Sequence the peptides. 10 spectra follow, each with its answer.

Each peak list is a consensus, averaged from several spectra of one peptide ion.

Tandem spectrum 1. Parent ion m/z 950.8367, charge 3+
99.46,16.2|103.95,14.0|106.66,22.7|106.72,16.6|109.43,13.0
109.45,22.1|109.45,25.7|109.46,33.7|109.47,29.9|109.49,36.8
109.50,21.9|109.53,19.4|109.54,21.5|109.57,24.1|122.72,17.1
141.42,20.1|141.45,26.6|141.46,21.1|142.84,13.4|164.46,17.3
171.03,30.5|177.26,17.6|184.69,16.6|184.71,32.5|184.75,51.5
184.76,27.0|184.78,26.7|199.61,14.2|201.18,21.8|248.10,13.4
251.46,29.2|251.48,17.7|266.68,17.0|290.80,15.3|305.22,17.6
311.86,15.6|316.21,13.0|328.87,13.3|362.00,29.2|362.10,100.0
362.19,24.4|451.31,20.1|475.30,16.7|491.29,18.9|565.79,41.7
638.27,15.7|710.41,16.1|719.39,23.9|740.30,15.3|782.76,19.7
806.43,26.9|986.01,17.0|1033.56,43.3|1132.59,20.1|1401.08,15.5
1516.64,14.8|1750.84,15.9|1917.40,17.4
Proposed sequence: (+304.21)-WLDSINVIAEESQGFFMQK(+304.21)
P(correct): 0.90
Elemental formula: C116[13C]14H200N30[15N]2O37S | Explained intensity: 13% | Cleavages seen: 7 of 18 | Protein: Sulfite oxidase (SOX, Q9S850) | Order not shown by the fragments: L2-D3, I5-N6, I8-F16, M17-Q18
Peak labels:
ion	m/z
y1	451.31
y3	710.41
b1	491.29
b3	719.39
b4	806.43
b6	1033.56
b7	1132.59

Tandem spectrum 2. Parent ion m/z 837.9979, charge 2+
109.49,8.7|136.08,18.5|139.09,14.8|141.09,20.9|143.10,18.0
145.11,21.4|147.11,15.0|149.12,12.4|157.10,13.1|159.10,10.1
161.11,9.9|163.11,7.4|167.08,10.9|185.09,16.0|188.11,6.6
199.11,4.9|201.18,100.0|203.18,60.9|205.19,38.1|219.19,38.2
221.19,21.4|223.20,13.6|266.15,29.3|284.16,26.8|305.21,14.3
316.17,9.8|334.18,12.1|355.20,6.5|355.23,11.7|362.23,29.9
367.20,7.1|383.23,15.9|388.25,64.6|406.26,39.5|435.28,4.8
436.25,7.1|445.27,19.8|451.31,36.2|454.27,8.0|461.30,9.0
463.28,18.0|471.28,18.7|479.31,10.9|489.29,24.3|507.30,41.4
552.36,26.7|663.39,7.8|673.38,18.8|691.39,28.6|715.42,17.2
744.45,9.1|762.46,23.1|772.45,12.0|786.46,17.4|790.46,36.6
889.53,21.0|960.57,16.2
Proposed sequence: (+304.21)-TTPSVVAYTK(+304.21)
P(correct): 0.99
Elemental formula: C62[13C]14H127N17[15N]2O22 | Explained intensity: 43% | Cleavages seen: 8 of 9 | Order not shown by the fragments: P3-S4
Peak labels:
ion	m/z
y1	451.31
y2	552.36
y3	715.42
y4	786.46
b1	406.26
b2	507.30
b4	691.39
b5	790.46
b6	889.53
b7	960.57
b2-H2O	489.29
b4-H2O	673.38
b5-H2O	772.45
a2	479.31
a4	663.39
a5	762.46
internal PSV-H2O	266.15
internal PSV	284.16
internal VAY	334.18
internal PSVV	383.23
internal PSVVA	454.27
imm Y	136.08
cleaved tag	305.21

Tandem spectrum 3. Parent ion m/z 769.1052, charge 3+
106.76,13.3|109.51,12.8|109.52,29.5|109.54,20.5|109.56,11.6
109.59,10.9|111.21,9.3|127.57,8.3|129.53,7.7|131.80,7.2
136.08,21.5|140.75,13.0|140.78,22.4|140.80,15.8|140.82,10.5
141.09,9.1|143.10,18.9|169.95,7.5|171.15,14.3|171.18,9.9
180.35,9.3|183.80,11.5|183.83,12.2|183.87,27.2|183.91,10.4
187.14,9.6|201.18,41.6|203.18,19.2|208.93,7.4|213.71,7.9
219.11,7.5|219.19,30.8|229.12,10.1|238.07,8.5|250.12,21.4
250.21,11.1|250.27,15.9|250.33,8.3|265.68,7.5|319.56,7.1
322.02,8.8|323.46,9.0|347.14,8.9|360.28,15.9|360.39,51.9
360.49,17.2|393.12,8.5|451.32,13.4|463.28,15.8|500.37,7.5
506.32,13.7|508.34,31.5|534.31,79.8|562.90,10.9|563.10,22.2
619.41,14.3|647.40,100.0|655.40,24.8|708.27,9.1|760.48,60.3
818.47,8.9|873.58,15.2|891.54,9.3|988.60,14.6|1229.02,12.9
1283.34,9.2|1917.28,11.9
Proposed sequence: (+304.21)-TGALLLDGNTLNYFGK(+304.21)
P(correct): 0.99
Elemental formula: C91[13C]14H169N25[15N]2O30 | Explained intensity: 36% | Cleavages seen: 10 of 15 | Protein: Chlorophyll a-b binding protein CP26, chloroplastic (LHCB5, Q9XF89) | Order not shown by the fragments: T1-G2, G8-N12
Peak labels:
ion	m/z
y1	451.32
y2	508.34
y3	655.40
y4	818.47
b2	463.28
b3	534.31
b4	647.40
b5	760.48
b6	873.58
b7	988.60
a3	506.32
a4	619.41
imm Y	136.08

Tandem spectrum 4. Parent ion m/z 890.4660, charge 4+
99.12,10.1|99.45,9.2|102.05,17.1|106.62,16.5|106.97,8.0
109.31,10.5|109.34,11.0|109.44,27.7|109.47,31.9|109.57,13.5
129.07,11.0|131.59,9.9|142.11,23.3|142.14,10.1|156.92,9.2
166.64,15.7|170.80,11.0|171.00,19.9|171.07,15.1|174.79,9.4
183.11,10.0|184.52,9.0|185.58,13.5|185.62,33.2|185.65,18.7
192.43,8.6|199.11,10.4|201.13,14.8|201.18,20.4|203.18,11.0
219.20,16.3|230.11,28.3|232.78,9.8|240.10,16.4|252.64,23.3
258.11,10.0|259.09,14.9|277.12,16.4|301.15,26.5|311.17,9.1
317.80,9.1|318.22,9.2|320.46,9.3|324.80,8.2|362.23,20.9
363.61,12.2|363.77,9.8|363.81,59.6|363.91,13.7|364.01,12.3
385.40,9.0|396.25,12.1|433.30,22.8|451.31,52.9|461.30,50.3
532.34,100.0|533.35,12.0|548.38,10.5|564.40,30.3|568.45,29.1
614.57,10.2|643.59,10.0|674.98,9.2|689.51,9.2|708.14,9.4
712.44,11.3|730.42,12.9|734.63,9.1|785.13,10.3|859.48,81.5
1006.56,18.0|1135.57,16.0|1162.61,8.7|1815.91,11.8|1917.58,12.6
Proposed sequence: (+304.21)-GVAPTEFEEQVTQALFDLENTNQELK(+304.21)
P(correct): 0.90
Elemental formula: C143[13C]14H248N38[15N]2O53 | Explained intensity: 35% | Cleavages seen: 9 of 25 | Protein: Small ribosomal subunit protein eS7y (RPS7B, Q9M885) | Order not shown by the fragments: P4-T5, E9-E24
Peak labels:
ion	m/z
y1	451.31
y2	564.40
b1	362.23
b2	461.30
b3	532.34
b5	730.42
b6	859.48
b7	1006.56
b8	1135.57
b5-H2O	712.44
a2	433.30
internal TQA	301.15
imm E	102.05
b3 13C	533.35

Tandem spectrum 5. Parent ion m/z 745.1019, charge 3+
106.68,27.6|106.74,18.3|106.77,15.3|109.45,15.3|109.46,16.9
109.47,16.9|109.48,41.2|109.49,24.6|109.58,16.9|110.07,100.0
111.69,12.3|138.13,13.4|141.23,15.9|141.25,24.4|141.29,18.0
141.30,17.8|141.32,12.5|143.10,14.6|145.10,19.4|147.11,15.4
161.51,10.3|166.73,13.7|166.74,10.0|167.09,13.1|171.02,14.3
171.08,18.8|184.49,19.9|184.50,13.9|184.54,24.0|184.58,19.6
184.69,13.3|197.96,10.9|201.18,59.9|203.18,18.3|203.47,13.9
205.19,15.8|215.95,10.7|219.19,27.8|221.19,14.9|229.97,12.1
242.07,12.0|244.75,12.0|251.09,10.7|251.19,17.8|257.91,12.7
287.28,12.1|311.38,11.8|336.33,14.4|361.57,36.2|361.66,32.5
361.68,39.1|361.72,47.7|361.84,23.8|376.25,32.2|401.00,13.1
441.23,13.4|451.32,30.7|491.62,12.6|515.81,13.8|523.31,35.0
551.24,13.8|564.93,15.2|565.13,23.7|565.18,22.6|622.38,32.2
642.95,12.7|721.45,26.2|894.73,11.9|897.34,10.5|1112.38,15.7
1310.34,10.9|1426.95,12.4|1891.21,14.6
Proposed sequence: (+304.21)-AFVVVGDGNGHVGLGVK(+304.21)
P(correct): 0.90
Elemental formula: C87[13C]14H165N27[15N]2O27 | Explained intensity: 17% | Cleavages seen: 5 of 16 | Order not shown by the fragments: V5-V16
Peak labels:
ion	m/z
y1	451.32
b1	376.25
b2	523.31
b3	622.38
b4	721.45
imm H	110.07

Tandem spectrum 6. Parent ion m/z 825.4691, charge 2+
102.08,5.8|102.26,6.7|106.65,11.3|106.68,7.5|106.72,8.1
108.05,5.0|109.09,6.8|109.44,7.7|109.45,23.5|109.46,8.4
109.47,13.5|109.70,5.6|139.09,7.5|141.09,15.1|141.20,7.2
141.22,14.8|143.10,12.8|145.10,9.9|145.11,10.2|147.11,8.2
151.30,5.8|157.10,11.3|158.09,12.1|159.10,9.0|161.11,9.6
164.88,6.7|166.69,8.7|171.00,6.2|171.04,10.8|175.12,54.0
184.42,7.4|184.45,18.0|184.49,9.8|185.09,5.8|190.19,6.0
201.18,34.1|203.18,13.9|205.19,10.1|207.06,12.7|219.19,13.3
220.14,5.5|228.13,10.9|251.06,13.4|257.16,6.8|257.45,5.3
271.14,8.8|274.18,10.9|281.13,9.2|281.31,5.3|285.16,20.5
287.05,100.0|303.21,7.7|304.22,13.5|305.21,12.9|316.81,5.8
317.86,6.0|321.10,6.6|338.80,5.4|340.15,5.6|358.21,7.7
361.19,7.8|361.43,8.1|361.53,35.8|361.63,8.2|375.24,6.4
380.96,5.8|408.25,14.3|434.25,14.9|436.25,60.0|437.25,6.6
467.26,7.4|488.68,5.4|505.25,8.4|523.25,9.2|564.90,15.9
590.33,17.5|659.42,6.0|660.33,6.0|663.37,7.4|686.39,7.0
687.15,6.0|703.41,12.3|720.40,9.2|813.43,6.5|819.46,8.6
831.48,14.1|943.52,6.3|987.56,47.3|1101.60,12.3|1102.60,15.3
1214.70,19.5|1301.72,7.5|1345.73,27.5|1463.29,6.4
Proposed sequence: (+304.21)-MLNGVQLGGTTVR
P(correct): 0.99
Elemental formula: C63[13C]7H124N21[15N]O21S | Explained intensity: 34% | Cleavages seen: 10 of 12 | Protein: Polyadenylate-binding protein RBP45B (RBP45B, Q9SAB3) | Order not shown by the fragments: G8-T10
Peak labels:
ion	m/z
y1	175.12
y2	274.18
y3	375.24
y6	590.33
y7	703.41
y8	831.48
y10	987.56
y11	1101.60
y12	1214.70
b1	436.25
b3	663.37
b4	720.40
b5	819.46
y1-NH3	158.09
y2-NH3	257.16
y3-NH3	358.21
y7-NH3	686.39
a1	408.25
internal LGG	228.13
internal NGV	271.14
internal LNG	285.16
cleaved tag	305.21
b1 13C	437.25
y11 13C	1102.60

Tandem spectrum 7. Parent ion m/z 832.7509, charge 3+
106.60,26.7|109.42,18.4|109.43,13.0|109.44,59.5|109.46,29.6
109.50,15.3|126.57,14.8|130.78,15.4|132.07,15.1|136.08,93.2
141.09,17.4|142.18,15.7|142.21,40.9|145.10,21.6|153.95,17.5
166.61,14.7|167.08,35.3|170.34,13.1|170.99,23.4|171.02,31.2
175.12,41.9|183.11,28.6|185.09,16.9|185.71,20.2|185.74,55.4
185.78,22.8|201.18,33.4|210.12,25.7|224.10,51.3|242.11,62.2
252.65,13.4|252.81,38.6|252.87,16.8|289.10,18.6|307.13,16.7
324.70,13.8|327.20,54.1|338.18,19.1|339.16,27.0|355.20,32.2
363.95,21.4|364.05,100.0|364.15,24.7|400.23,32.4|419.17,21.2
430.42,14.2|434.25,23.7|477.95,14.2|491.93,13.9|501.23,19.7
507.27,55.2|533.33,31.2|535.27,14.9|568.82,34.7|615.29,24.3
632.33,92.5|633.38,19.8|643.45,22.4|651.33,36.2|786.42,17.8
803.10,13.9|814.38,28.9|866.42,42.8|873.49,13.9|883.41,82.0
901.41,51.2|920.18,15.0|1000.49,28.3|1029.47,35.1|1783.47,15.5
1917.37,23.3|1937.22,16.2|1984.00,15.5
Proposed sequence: (+304.21)-SDGSYSVPSGLIYSFPVTC(+57.02)R
P(correct): 0.99
Elemental formula: C104[13C]7H170N27[15N]O35S | Explained intensity: 37% | Cleavages seen: 10 of 19 | Protein: Malate dehydrogenase 1, cytoplasmic (MDH1, P93819) | Order not shown by the fragments: S1-D2, G3-S4, P8-I12, S14-F15, V17-C19
Peak labels:
ion	m/z
y1	175.12
y4	535.27
y5	632.33
y7	866.42
y8	1029.47
b2	507.27
b4	651.33
b5	814.38
b6	901.41
b7	1000.49
y3-NH3	419.17
y5-NH3	615.29
b6-H2O	883.41
internal PSG-H2O	224.10
internal PSG	242.11
internal PSGL	355.20
imm Y	136.08

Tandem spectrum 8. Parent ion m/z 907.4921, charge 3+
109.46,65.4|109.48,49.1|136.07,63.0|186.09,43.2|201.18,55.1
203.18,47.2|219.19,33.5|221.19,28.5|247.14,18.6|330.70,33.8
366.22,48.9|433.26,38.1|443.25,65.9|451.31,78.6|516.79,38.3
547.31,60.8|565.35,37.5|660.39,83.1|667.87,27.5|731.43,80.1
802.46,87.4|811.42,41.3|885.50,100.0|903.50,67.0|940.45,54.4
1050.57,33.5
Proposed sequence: (+304.21)-QNLAATFVNAFVNAGFGQDK(+304.21)
P(correct): 0.90
Elemental formula: C109[13C]14H190N32[15N]2O35 | Explained intensity: 50% | Cleavages seen: 8 of 19 | Protein: 26S proteasome non-ATPase regulatory subunit 2 homolog A (RPN1A, Q9SIV2) | Order not shown by the fragments: V8-D19
Peak labels:
ion	m/z
y1	451.31
b1	433.26
b2	547.31
b3	660.39
b4	731.43
b5	802.46
b6	903.50
b7	1050.57
b6-H2O	885.50
internal NA	186.09
internal FV	247.14

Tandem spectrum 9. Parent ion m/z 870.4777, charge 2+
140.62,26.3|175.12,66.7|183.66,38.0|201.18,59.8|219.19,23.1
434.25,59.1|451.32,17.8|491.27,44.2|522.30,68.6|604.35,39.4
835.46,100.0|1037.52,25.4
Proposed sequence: (+304.21)-EGLVSDAIESFIR
P(correct): 0.99
Elemental formula: C70[13C]7H126N19[15N]O25 | Explained intensity: 71% | Cleavages seen: 7 of 12 | Order not shown by the fragments: S5-D6, A7-E9, S10-I12
Peak labels:
ion	m/z
y1	175.12
y4	522.30
y7	835.46
y9	1037.52
b1	434.25
b2	491.27
b3	604.35

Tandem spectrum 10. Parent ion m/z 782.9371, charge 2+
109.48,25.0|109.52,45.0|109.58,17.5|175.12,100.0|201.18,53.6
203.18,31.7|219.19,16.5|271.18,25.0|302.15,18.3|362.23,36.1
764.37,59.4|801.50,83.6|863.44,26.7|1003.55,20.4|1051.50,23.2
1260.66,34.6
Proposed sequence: (+304.21)-GAESDVMGLLLR
P(correct): 0.99
Elemental formula: C60[13C]7H117N18[15N]O21S | Explained intensity: 64% | Cleavages seen: 6 of 11 | Protein: ATP-dependent Clp protease proteolytic subunit 4, chloroplastic (CLPP4, Q94B60) | Order not shown by the fragments: A2-E3, S4-D5, M7-G8
Peak labels:
ion	m/z
y1	175.12
y7	801.50
y9	1003.55
b1	362.23
b5	764.37
b6	863.44
b8	1051.50
y2-NH3	271.18
internal MGL	302.15

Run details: Sample origin: Arabidopsis thaliana. Tandem mass spectra were obtained by HCD.